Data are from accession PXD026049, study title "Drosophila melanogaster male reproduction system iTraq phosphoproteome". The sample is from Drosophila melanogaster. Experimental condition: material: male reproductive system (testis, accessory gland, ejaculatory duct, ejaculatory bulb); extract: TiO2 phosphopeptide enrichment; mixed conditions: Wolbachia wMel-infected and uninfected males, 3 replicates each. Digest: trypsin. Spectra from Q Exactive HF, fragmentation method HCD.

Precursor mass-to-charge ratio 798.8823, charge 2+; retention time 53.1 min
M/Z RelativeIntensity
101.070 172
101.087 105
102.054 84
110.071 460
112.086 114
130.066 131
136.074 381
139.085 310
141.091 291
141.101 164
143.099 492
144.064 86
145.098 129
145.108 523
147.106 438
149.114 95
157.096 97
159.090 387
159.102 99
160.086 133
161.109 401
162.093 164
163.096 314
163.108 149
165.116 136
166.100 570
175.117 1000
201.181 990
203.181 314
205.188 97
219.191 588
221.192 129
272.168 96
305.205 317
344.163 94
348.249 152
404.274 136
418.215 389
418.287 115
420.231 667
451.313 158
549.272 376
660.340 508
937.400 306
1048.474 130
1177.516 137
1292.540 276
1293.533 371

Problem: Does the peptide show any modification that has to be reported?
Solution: Yes: an iTRAQ 8-plex tag on the N-terminus and carbamidomethylation on C4.

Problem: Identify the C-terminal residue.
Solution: Arginine, written R.

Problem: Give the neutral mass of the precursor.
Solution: Applying (m/z − 1.00728) × 2 yields 1595.750 Da.

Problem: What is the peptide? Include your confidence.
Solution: [iTRAQ8plex]-DEIC[Carbamidomethyl]DIEGWR
Est. probability: 0.99

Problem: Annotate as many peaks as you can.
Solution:
y1: 175.117
y3: 418.215
y5: 660.340
y8: 1048.474
y9: 1177.516
b1: 420.231
b2: 549.272
immonium E: 102.054
immonium R-NH3: 112.086
immonium W: 159.090